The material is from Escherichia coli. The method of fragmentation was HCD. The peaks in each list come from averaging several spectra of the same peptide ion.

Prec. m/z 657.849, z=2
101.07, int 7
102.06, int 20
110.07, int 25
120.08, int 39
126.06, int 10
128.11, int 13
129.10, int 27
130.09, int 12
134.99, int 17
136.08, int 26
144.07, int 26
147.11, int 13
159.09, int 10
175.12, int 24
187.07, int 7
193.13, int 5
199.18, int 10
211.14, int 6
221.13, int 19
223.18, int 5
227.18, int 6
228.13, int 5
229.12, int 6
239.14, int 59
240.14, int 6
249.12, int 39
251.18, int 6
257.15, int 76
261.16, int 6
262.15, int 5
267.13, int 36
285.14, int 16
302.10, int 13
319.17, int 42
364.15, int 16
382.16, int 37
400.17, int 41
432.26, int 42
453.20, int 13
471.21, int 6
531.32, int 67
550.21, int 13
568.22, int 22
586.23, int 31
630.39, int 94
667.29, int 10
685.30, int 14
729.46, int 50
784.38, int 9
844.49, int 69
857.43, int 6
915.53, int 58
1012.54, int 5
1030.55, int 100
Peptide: (ac)-ELDADVVVIGSR (very high, 99%)
Modifications: acetylation on the N-terminus; Molecular formula: C56H95N15O21; Matched intensity: 69%; Bonds covered: 10 of 11
Labelled peaks: 102.06 = immonium E, 144.07 = a1, 175.12 = y1, 187.07 = int. DA, 229.12 = int. LD, 257.15 = a2, 262.15 = y2, 267.13 = b2-H2O, 285.14 = b2, 302.10 = int. DAD, 319.17 = y3, 382.16 = b3-H2O, 400.17 = b3, 432.26 = y4, 453.20 = b4-H2O, 471.21 = b4, 531.32 = y5, 568.22 = b5-H2O, 586.23 = b5, 630.39 = y6, 667.29 = b6-H2O, 685.30 = b6, 729.46 = y7, 844.49 = y8, 915.53 = y9, 1012.54 = y10-H2O, 1030.55 = y10